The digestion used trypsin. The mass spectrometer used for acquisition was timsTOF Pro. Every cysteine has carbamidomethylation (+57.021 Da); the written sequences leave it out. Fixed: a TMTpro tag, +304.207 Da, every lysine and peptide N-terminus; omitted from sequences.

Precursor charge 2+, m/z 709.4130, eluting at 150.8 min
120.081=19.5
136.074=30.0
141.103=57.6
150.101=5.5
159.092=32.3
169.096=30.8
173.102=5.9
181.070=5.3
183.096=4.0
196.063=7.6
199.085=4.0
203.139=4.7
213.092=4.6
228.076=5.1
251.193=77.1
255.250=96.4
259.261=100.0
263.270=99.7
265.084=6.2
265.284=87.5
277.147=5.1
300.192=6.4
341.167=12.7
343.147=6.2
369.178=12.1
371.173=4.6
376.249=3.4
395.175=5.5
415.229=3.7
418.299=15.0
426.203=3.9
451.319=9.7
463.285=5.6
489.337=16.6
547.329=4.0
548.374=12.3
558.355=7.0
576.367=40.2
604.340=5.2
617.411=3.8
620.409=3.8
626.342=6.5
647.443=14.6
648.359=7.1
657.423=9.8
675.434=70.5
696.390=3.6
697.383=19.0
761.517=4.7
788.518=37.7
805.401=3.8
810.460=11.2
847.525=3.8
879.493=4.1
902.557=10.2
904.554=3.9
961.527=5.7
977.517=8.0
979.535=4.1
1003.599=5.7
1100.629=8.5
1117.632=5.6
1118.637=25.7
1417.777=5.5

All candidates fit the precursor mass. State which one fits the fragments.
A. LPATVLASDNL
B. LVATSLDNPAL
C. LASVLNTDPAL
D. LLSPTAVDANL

Choose C, LASVLNTDPAL.

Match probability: 99%
Peaks accounted for: 203.14 [y2], 300.19 [y3], 418.30 [b1], 489.34 [b2], 548.37 [a3], 558.36 [b3-H2O], 576.37 [b3], 647.44 [a4], 657.42 [b4-H2O], 675.43 [b4], 788.52 [b5], 902.56 [b6], 1003.60 [b7], 1100.63 [b8-H2O], 1118.64 [b8]